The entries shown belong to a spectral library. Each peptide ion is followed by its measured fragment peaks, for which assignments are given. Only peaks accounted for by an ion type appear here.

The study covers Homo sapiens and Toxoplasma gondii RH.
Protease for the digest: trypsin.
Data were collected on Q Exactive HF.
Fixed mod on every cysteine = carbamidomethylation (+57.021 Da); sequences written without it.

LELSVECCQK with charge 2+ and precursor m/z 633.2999
[
[201.1241,3] [internal LS];
[215.1396,15] [a2];
[243.1344,19] [b2];
[258.1436,3] [y2-NH3];
[289.0958,3] [internal CQ];
[435.2027,12] [y3];
[449.1243,3] [internal CCQ];
[595.2331,25] [y4];
[706.2608,10] [y5-H2O];
[724.2770,44] [y5];
[823.3439,34] [y6];
[893.3585,8] [y7-NH3];
[910.3762,100] [y7];
[1023.4609,84] [y8];
[1152.5021,12] [y9]
]
ID confidence: very strong, 99%

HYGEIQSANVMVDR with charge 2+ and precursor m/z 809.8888
[
[110.0718,2] [Imm-H];
[175.1194,2] [y1];
[273.1355,6] [a2];
[301.1301,7] [b2];
[340.1420,2] [b3-H2O];
[350.1349,2] [internal YGE];
[487.1939,4] [b4];
[520.2568,2] [y4];
[572.2871,2] [a5];
[600.2796,2] [b5];
[619.3221,1] [y5];
[728.3396,2] [b6];
[733.3666,2] [y6];
[800.8787,3] [precursor-H2O++];
[804.4046,5] [y7];
[886.4036,1] [b8];
[891.4360,15] [y8];
[1019.4953,22] [y9];
[1099.5179,3] [b10];
[1132.5806,18] [y10];
[1261.6263,9] [y11];
[1318.6436,100] [y12];
[1481.7078,59] [y13]
]
ID confidence: very strong, 99%